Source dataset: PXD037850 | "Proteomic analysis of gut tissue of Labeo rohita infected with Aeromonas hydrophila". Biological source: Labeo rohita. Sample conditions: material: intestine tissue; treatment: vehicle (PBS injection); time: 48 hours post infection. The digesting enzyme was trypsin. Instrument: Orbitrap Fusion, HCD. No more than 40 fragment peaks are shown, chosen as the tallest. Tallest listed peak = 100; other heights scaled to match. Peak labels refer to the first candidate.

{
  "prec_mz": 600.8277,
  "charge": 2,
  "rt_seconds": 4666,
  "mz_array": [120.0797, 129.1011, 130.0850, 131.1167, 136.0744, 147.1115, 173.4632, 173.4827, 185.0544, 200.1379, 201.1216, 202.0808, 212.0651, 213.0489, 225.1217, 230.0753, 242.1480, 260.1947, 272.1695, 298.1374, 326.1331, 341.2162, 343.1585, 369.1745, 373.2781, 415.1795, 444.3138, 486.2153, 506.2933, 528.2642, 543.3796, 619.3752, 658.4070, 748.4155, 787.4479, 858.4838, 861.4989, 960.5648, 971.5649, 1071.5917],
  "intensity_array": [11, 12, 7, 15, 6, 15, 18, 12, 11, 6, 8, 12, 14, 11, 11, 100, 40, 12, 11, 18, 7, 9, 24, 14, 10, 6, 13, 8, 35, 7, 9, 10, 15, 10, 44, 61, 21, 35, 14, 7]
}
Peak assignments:
230.08,b2
858.48,y8
787.45,y7
343.16,b3
658.41,y6
147.11,y1
971.56,y9
212.07,b2-H2O
444.31,y4
260.19,y2
202.08,a2
129.10,y1-H2O
213.05,b2-NH3
373.28,y3
543.38,y5
326.13,b3-NH3
130.09,y1-NH3
415.18,internal AEDV
Assignment: DNLAEDVALLK - firm
Monoisotopic mass: 1199.6398 Da; Error: +0.9 ppm; Share of listed intensity explained: 54%; Backbone bonds with an ion: 9 of 10; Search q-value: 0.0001; Source protein: Peripherin (ROHU_029982, A0A498M1K6); Position in protein: 153-163; Protein's organism: Labeo rohita; Measured neutral mass: 1199.641 Da
Further peaks fit a co-eluting peptide: LQVLELPYVK [z=2] - b2 242.15, b3 341.22, y4 506.29, y5 619.38, y6 748.42, y7 861.50, y8 960.56